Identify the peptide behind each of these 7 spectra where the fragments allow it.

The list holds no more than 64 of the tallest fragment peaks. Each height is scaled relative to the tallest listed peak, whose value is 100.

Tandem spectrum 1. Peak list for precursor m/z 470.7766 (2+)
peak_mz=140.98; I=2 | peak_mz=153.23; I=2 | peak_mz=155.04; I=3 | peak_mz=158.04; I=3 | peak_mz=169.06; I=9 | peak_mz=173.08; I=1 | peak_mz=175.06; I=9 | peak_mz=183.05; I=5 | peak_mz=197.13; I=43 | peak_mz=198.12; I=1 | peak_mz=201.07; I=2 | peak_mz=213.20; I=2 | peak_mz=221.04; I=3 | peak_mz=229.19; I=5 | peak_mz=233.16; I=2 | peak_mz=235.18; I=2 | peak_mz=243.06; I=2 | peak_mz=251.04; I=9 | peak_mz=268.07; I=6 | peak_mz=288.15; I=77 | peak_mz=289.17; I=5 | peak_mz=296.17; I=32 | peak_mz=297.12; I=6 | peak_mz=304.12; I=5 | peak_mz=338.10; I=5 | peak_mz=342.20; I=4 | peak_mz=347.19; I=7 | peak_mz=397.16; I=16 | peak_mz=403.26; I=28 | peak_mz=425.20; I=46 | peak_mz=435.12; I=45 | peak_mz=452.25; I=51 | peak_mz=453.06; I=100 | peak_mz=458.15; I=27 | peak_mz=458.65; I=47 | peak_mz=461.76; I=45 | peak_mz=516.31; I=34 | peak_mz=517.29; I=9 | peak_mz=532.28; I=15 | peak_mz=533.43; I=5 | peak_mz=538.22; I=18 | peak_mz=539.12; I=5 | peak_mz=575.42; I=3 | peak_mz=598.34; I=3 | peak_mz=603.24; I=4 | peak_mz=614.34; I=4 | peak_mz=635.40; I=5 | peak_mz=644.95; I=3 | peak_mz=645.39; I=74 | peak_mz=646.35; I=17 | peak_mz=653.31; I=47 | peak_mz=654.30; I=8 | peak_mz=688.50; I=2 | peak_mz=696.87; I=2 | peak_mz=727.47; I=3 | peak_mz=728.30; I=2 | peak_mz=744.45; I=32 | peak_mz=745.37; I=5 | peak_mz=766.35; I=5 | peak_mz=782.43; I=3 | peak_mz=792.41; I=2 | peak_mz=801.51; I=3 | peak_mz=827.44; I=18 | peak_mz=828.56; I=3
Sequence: [Delta:H(2)C(2)]-LGVELDLR
Probability correct: 90%
Not ruled out: none found
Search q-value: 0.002 | Residues the ladder does not order: none
Assignments:
mz,ion
158.04,y1-NH3
169.06,a2
175.06,y1
197.13,b2
288.15,y2
296.17,b3
403.26,y3
425.20,b4
461.76,precursor-H2O++
516.31,y4
517.29,y4 13C
538.22,b5
539.12,b5 13C
635.40,b6-H2O
645.39,y5
646.35,y5 13C
653.31,b6
654.30,b6 13C
727.47,y6-NH3
744.45,y6
745.37,y6 13C
766.35,b7
801.51,y7

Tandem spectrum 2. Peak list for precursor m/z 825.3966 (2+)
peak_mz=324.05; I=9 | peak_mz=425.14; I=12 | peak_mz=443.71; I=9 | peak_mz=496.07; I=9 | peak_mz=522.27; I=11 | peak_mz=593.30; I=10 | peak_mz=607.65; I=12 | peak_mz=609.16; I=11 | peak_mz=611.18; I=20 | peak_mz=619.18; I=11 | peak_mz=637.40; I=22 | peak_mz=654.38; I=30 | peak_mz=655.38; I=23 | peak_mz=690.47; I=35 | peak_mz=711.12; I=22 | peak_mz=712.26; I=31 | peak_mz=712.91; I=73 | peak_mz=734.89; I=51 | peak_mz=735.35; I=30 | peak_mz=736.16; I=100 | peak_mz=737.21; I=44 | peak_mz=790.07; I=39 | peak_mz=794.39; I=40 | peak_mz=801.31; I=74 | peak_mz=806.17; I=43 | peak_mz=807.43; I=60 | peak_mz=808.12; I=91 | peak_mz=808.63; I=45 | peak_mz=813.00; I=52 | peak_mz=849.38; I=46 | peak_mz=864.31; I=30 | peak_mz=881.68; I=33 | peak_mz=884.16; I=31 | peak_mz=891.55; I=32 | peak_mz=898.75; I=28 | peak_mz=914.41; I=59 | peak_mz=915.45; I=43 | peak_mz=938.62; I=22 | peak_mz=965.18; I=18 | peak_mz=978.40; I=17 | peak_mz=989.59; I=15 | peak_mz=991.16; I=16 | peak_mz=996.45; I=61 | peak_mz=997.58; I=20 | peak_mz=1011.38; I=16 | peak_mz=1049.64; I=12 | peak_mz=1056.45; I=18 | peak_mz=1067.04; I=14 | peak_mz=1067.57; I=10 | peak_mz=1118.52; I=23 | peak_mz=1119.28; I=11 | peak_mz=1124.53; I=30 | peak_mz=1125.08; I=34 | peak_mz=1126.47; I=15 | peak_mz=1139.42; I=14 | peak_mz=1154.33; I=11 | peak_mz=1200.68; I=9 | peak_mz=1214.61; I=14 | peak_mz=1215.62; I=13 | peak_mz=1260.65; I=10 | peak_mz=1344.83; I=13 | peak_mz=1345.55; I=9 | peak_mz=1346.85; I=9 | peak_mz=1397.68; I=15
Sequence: ASFPEGFLFGTATAAY
Probability correct: 99%
Not ruled out: none found
Formula: C79H108N16O23 | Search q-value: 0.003 | Residues the ladder does not order: A1-E5, G6-F7, G10-T11, A15-Y16
Assignments:
mz,ion
324.05,y3
425.14,y4
496.07,y5
654.38,y7
736.16,b7
737.21,b7 13C
801.31,y8
849.38,b8
914.41,y9
915.45,y9 13C
978.40,b9-H2O
996.45,b9
997.58,b9 13C
1118.52,y11
1126.47,a11
1397.68,b14

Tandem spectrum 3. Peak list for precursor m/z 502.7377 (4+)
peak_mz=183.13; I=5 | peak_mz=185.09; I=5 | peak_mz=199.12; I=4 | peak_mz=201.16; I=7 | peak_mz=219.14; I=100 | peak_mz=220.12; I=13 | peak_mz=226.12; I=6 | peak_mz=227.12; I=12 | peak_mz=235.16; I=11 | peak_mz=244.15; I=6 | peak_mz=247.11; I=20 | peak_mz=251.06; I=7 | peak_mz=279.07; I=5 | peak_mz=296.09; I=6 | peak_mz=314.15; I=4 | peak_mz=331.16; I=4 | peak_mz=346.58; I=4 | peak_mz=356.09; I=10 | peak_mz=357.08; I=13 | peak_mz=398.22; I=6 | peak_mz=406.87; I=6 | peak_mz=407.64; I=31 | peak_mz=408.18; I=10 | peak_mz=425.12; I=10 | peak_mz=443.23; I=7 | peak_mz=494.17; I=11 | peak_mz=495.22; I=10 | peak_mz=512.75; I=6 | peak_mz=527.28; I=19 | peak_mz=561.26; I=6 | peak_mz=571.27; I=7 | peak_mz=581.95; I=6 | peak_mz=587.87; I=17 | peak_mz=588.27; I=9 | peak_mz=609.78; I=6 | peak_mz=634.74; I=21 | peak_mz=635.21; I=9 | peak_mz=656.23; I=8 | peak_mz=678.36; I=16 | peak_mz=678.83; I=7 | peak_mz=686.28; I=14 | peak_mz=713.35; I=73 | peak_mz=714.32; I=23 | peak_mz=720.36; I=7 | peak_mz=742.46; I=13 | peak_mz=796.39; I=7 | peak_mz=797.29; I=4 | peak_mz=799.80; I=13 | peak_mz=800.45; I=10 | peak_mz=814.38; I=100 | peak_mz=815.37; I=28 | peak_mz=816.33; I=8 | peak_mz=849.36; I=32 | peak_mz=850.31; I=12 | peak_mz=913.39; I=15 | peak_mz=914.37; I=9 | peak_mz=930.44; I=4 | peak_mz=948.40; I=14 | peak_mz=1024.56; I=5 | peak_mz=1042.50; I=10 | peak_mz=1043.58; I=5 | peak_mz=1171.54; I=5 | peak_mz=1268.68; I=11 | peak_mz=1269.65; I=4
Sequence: FVYDKSPEEVTGEEH[Carbamidomethyl]GK
Probability correct: 55%
Not ruled out: FVYDKSPEEVTGEEHGK[Carbamidomethyl], probability 10%; something unlisted, probability 35%
The peaks do not settle the modification site.
Assignments, taking the likeliest candidate:
mz,ion
219.14,a2
247.11,b2
357.08,y6++
398.22,y3
407.64,y7++
512.75,y9-H2O++
527.28,y4
588.27,y15+++
634.74,y11++
656.23,y5
678.36,y12++
713.35,y6
714.32,y6 13C
742.46,y13++
796.39,y7-H2O
797.29,y7-H2O 13C
799.80,y14++
814.38,y7
815.37,y7 13C
913.39,y8
914.37,y8 13C
1024.56,y9-H2O
1042.50,y9
1043.58,y9 13C
1171.54,y10
1268.68,y11
1269.65,y11 13C

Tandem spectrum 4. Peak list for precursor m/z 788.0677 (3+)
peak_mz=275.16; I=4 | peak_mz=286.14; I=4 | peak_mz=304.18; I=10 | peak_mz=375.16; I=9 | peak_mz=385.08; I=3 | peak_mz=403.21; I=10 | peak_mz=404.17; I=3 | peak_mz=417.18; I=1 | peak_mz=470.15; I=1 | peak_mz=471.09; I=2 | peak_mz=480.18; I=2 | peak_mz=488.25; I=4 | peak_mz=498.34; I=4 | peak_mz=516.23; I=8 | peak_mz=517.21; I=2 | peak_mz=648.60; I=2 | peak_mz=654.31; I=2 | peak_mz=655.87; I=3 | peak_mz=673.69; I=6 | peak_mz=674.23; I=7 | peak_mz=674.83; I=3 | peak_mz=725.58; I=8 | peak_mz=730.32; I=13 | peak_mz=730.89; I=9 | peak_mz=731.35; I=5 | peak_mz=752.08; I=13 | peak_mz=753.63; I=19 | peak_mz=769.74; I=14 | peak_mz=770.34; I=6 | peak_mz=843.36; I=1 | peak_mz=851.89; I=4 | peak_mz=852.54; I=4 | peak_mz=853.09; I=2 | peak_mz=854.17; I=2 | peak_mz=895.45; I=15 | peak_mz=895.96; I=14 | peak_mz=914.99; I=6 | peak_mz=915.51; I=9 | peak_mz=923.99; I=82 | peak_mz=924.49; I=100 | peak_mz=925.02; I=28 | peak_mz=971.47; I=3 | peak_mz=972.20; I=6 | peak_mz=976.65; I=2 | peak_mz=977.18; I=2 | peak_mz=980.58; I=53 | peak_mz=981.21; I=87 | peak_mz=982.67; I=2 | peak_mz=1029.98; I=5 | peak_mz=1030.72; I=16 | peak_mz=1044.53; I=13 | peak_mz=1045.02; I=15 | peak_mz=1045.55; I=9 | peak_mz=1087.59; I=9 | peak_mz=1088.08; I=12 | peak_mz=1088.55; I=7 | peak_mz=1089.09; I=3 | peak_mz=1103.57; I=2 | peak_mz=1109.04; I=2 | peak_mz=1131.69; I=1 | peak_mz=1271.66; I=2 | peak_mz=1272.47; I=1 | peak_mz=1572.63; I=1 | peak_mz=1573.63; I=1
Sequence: TSDVIGSDEGTHFTLQVK[Carbamidomethyl]DKK
Probability correct: 55%
Not ruled out: TSDVIGSDEGTHFTLQVKD[Carbamidomethyl]KK, probability 5%; TSDVIGSDEGTHFTLQVKDK[Carbamidomethyl]K, probability 5%; something unlisted, probability 35%
The peaks do not settle the modification site.
Assignments, taking the likeliest candidate:
mz,ion
275.16,y2
286.14,b3-H2O
304.18,b3
375.16,a4
385.08,b4-H2O
403.21,b4
404.17,b4 13C
488.25,a5
498.34,b5-H2O
516.23,b5
517.21,b5 13C
654.31,y17+++
673.69,b13++
725.58,y19+++
730.32,y12++
851.89,y14++
895.45,y15++
914.99,y16-H2O++
915.51,y7
923.99,y16++
971.47,y17-H2O++
980.58,y17++
1029.98,y18++
1044.53,b19++
1087.59,y19++

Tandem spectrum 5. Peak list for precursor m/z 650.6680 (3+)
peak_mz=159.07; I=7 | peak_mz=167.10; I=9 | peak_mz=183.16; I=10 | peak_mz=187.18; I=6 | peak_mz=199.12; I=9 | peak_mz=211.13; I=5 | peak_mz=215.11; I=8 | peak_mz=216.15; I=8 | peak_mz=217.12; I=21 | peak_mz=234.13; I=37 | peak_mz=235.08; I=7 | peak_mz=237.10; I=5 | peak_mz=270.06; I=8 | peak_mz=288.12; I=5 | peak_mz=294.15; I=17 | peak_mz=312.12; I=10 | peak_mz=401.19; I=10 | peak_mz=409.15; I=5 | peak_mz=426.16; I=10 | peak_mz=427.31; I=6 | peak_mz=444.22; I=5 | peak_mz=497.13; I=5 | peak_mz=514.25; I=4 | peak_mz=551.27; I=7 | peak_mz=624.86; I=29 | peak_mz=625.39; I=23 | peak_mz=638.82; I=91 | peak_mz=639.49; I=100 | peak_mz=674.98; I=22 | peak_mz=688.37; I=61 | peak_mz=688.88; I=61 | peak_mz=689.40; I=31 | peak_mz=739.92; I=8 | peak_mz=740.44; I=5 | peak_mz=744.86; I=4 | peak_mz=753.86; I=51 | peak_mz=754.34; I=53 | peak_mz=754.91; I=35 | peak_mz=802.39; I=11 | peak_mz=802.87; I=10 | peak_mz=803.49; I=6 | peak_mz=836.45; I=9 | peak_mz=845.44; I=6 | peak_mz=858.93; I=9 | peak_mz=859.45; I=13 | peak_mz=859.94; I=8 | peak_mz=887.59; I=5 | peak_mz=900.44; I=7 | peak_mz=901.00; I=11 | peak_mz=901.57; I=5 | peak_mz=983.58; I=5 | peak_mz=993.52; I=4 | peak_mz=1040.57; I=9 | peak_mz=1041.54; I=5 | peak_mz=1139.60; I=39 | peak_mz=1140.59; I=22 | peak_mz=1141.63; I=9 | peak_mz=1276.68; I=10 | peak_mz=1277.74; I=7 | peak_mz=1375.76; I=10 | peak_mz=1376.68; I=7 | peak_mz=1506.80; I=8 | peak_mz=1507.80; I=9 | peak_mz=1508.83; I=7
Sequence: ASELLH[Carbamidomethyl]QFGVHVMPLTN
Probability correct: 70%
Not ruled out: something unlisted, probability 30%
Assignments:
mz,ion
159.07,b2
216.15,y2-H2O
217.12,y2-NH3
234.13,y2
270.06,b3-H2O
288.12,b3
401.19,b4
426.16,y4-H2O or b11+++
444.22,y4
514.25,b5
638.82,b11++
688.37,b12++
744.86,b13-H2O++
754.34,b13++
802.39,b14++
836.45,b7
858.93,b15++
887.59,y15-H2O++
900.44,b16-H2O++
983.58,b8
1040.57,b9
1041.54,b9 13C
1139.60,b10
1140.59,b10 13C
1276.68,b11
1277.74,b11 13C
1375.76,b12
1376.68,b12 13C
1506.80,b13

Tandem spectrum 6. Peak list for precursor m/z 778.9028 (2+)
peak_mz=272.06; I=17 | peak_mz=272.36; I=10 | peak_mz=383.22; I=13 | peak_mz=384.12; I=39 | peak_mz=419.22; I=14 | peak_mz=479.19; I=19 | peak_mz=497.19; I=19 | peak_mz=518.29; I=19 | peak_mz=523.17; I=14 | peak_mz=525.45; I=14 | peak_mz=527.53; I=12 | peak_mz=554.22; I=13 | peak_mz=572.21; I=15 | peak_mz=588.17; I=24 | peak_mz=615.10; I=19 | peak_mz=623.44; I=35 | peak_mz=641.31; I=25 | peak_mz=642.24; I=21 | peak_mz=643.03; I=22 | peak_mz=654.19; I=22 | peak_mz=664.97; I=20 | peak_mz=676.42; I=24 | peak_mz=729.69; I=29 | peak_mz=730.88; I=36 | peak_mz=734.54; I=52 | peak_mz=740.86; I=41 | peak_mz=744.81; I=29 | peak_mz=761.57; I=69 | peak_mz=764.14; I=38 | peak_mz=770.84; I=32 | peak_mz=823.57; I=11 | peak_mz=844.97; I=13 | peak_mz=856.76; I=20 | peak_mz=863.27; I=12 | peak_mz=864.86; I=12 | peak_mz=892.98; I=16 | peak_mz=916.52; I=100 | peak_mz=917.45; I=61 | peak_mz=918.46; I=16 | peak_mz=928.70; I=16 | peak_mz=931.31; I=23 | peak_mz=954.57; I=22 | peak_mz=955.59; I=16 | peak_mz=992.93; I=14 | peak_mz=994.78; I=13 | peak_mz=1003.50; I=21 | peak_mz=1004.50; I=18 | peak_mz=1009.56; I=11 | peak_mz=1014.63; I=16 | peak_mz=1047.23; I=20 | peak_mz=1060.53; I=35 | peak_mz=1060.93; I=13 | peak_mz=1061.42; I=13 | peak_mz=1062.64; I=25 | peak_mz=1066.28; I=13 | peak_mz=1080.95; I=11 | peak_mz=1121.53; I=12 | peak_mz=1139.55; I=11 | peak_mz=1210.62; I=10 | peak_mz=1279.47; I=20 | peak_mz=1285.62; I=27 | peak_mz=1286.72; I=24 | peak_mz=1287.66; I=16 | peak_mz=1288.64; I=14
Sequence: [Delta:H(2)C(2)]-ELDLGSPVSTLM[Oxidation]PR
Probability correct: 85%
Not ruled out: something unlisted, probability 15%
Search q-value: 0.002 | Residues the ladder does not order: E1-L2, P7-L11, P13-R14
Assignments:
mz,ion
272.06,y2
384.12,b3
419.22,y3
479.19,b4-H2O
497.19,b4
554.22,b5
623.44,b6-H2O
641.31,b6
770.84,precursor-NH3++
916.52,y8
917.45,y8 13C
1003.50,y9
1060.53,y10
1285.62,b12
1286.72,b12 13C
1288.64,y12

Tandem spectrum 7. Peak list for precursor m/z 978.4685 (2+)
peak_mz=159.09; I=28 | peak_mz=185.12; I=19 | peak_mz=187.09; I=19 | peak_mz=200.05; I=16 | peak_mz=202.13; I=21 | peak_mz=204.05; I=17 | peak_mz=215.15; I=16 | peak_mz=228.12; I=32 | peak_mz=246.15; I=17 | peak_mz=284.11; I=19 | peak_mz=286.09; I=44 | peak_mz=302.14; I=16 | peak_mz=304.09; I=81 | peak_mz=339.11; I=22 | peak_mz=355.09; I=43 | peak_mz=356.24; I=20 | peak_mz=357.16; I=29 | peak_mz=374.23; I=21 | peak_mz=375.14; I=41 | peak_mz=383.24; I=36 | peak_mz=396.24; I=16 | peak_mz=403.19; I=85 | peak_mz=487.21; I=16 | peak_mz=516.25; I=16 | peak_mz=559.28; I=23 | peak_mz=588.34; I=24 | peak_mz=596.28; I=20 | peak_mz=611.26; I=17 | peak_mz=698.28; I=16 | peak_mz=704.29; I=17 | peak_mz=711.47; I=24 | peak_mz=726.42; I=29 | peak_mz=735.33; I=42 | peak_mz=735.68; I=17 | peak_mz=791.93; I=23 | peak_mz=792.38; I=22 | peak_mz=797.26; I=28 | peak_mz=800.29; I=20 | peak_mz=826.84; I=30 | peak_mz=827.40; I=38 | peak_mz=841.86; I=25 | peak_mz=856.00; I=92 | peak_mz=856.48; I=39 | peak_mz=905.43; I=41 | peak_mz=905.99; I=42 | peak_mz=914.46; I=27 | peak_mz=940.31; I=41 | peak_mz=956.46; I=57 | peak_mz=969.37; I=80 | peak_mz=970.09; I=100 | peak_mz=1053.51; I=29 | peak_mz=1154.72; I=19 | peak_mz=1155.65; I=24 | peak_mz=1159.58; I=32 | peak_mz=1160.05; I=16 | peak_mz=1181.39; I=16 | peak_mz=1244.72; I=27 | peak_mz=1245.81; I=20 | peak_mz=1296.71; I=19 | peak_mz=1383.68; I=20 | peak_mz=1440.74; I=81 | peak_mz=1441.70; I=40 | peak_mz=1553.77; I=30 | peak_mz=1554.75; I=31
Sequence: TSDVIGSDEGTHFTLQVK + a sodium ion in place of a proton (+21.982 Da) (site open)
Probability correct: 90%
Not ruled out: none found
Assignments:
mz,ion
228.12,y2-H2O
246.15,y2
286.09,b3-H2O
304.09,b3
357.16,y3-NH3
374.23,y3
375.14,a4
403.19,b4
487.21,y4
516.25,b5
588.34,y5
611.26,b12++
735.33,y6 or b14++
791.93,b15++
797.26,b8
827.40,y15++
856.00,b16++
905.43,b17++
969.37,precursor-H2O++
1159.58,y10
1296.71,y11
1383.68,y12
1440.74,y13
1441.70,y13 13C
1553.77,y14

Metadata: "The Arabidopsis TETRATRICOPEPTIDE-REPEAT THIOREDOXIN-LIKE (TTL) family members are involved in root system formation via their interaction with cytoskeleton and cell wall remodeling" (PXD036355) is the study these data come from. The sample derives from Arabidopsis thaliana. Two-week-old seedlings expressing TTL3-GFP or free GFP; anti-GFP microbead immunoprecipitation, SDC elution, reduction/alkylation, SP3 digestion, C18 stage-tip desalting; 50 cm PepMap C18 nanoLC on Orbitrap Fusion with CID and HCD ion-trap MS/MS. The sample was digested using trypsin. The spectra were recorded on Orbitrap Fusion. Expect fragment mass errors of up to 0.5 m/z.